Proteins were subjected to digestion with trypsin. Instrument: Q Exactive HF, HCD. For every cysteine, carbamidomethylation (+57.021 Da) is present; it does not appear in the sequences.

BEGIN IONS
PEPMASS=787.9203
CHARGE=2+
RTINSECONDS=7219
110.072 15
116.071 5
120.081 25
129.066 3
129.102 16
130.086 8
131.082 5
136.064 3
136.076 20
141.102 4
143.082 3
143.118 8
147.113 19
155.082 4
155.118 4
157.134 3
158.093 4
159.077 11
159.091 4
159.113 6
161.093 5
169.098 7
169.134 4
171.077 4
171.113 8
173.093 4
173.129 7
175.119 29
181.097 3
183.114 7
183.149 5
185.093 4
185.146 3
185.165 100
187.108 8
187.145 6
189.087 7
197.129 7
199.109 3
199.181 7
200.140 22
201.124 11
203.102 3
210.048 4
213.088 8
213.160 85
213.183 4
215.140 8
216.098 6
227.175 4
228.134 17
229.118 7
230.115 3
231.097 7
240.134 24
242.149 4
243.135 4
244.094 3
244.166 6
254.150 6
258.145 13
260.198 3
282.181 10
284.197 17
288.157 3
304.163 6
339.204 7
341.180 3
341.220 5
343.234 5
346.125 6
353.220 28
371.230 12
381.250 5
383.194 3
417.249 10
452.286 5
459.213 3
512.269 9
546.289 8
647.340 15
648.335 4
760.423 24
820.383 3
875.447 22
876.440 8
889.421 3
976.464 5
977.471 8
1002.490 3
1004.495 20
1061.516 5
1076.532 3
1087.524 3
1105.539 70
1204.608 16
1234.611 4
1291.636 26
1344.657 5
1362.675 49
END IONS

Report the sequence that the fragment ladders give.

Charge 2+ and m/z 787.9203 put the neutral mass of the precursor at 1573.826 Da.

Stepping through the y ions from the C-terminus, beginning from water plus a proton (19.018):
y1 175.119: +156.101 = R
y2 304.163: +129.044 = E
y3 417.249: +113.086 = L/I
y4 546.289: +129.040 = E
y5 647.340: +101.051 = T
y6 760.423: +113.083 = L/I
y7 875.447: +115.024 = D
y8 1004.495: +129.048 = E
y9 1105.539: +101.044 = T
y10 1204.608: +99.069 = V
y11 1291.636: +87.028 = S
y12 1362.675: +71.039 = A
From the last y ion to the intact peptide (MH+): 212.16 = possibly L/I + V

Take a proton (1.007) as the start and read the b series from the N-terminus:
b2 213.160: +212.153 = possibly L/I + V
b3 284.197: +71.037 = A
b4 371.230: +87.033 = S

Result: [212.153]ASVTEDLTELER, incomplete where a mass is shown. I and L are not distinguished.

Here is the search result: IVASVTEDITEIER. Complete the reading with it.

212.153 Da is IV, whose residues add up to 212.152.
Whole peptide: calculated 1573.820 Da, measured 1573.826.

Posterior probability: 99%
Fragment matches:
y1: 175.119
y2: 304.163
y3: 417.249
y4: 546.289
y5: 647.340
y6: 760.423
y7: 875.447
y8: 1004.495
y9: 1105.539
y10: 1204.608
y11: 1291.636
y12: 1362.675
b2: 213.160
b3: 284.197
b4: 371.230
y1-NH3: 158.093
y9-H2O: 1087.524
y12-H2O: 1344.657
b4-H2O: 353.220
b5-H2O: 452.286
a2: 185.165
a4: 343.234
int AS-CO: 131.082
int VA-CO: 143.118
int AS: 159.077
int SV-CO: 159.113
int SV-H2O: 169.098
int VA: 171.113
int VT-CO: 173.129
int VT-H2O: 183.114
int SV: 187.108
int IT-CO: 187.145
int IT-H2O: 197.129
int VT: 201.124
int TE-CO: 203.102
int TE-H2O: 213.088
int IT: 215.140
int DI: 229.118
int TE: 231.097
int VAS-H2O: 240.134
int EI: 243.135
int VAS: 258.145
int SVT: 288.157
int TED: 346.125